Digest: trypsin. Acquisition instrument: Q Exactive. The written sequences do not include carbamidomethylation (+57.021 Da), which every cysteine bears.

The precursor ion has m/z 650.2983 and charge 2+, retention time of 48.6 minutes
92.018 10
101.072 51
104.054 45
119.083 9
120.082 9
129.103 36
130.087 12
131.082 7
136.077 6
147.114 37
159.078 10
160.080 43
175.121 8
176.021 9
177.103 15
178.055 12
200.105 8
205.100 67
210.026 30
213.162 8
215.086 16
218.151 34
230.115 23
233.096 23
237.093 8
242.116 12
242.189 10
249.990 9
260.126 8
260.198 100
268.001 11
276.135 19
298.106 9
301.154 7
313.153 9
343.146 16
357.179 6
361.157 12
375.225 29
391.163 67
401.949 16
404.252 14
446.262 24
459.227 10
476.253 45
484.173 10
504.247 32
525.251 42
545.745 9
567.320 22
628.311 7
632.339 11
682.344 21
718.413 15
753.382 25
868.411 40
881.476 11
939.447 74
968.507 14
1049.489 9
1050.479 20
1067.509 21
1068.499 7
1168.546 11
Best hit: MTQADADYSVAK (confident)
Calculated mass: 1298.5813 Da | Share of listed intensity explained: 50% | Bond coverage: 10 of 11 | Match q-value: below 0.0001 | Precursor neutral mass: 1298.582 Da | Order not shown by the fragments: S9-V10
Fragment assignments: 147.114 (y1+), 218.151 (y2+), 404.252 (y4+), 567.320 (y5+), 682.344 (y6+), 753.382 (y7+), 868.411 (y8+), 939.447 (y9+), 1067.509 (y10+), 1168.546 (y11+), 233.096 (b2+), 361.157 (b3+), 129.103 (y1-H2O+), 130.087 (y1-NH3+), 1049.489 (y10-H2O+), 1050.479 (y10-NH3+), 525.251 (y10-H2O++), 215.086 (b2-H2O+), 343.146 (b3-H2O+), 205.100 (a2+), 200.105 (QA internal), 230.115 (TQ internal), 301.154 (TQA internal), 101.072 (Q immonium), 104.054 (M immonium), 136.077 (Y immonium)